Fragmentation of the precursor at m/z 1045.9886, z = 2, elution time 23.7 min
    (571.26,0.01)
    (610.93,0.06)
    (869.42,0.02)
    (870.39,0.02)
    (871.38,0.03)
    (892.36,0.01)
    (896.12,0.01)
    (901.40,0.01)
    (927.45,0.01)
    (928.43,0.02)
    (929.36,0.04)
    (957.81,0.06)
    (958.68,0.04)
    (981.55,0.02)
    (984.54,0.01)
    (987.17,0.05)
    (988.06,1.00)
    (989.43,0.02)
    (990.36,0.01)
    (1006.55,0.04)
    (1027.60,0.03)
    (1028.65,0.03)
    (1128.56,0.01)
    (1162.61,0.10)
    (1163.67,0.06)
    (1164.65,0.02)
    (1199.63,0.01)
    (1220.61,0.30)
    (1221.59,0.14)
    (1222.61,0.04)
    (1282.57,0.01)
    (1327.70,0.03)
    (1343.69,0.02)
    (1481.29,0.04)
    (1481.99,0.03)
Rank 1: ANDRESVENLAKSSNSGQQG (confidence 90%)
PTMs: none | Share of listed intensity explained: 3% | Cleavages seen: 4 of 19 | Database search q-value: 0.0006 | Protein: Nidogen-1 (NID1, P14543) | Observed mass: 2089.963 Da | Specificity: one end was not made by the enzyme | Residues the ladder does not order: A1-E8, N9-L10, S13-G20
What each peak is:
1327.70: b12
1199.63: b11
1128.56: b10
901.40: b8

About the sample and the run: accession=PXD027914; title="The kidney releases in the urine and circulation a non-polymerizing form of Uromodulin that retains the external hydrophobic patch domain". The sample was taken from Homo sapiens. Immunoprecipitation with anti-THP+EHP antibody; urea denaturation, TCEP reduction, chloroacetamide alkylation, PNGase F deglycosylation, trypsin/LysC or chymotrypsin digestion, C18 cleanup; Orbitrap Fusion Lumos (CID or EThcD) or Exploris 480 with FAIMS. Conditions of this sample: method: Orbitrap Fusion Lumos, chymotrypsin digest, CID. The digesting enzyme was chymotrypsin. How were the ions fragmented? By CID. Fragment masses are of low resolution, good to about 0.5 m/z.